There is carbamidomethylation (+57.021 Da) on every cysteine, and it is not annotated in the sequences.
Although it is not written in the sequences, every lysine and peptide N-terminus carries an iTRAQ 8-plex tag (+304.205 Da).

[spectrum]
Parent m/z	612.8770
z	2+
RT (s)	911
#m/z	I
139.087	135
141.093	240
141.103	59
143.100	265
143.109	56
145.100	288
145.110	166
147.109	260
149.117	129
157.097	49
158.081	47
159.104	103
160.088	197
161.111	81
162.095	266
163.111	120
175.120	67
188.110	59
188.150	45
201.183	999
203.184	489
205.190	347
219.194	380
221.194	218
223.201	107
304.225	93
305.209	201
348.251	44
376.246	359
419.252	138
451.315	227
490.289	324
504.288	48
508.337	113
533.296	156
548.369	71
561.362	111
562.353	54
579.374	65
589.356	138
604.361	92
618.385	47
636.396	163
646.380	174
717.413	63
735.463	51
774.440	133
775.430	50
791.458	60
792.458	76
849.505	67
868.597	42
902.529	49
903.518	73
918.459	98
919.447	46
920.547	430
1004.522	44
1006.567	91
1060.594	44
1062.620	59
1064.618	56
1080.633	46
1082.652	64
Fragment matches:
- 376.25: b1
- 490.29: b2
- 451.32: y1
- 305.21: tag ion
- 646.38: b4
- 636.40: y4
- 589.36: b3
- 774.44: b6
- 508.34: y2
- 561.36: a3
- 604.36: precursor-NH3 2+
- 849.51: y6
- 579.37: y3
- 717.41: b5
- 562.35: y3-NH3
- 735.46: y5
- 618.39: y4-H2O
- 348.25: a1
Best hit: ANVGAGK
Match confidence: confident, 99%
Competing matches: n/a
Modified residues: only the fixed ones
Intensity explained: 26%
From protein: Small ribosomal subunit protein eS24 (RPS24, P62847)
Neutral mass: 1223.739 Da

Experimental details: Sample species: Homo sapiens. The sample: material: uterosacral ligament connective tissue. Proteins were cut into peptides with trypsin. Data were collected on Q Exactive.